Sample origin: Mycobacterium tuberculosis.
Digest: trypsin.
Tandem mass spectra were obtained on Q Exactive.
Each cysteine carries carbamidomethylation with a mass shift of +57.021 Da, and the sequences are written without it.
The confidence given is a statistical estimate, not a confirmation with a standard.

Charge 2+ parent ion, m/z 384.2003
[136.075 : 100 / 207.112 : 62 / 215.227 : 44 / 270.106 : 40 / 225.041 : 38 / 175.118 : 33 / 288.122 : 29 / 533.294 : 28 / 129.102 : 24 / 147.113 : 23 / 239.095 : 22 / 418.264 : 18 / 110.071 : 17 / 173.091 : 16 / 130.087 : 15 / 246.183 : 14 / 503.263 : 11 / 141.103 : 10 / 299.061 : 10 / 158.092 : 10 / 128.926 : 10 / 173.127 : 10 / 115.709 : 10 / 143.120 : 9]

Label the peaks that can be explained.
129.102 -> y1-18; 130.087 -> y1-17; 136.075 -> imm(Y); 147.113 -> y1; 173.091 -> int(TA); 207.112 -> a2; 246.183 -> y2; 418.264 -> y4; 533.294 -> y5

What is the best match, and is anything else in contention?
1. AYDTAVK (confidence 95%)

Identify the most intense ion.
m/z 136.075 is identified as imm(Y), representing the immonium ion of tyrosine.

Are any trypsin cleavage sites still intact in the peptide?
There are none.

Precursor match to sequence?
The calculated value is m/z 384.2003, and the resulting error is -0.1 ppm.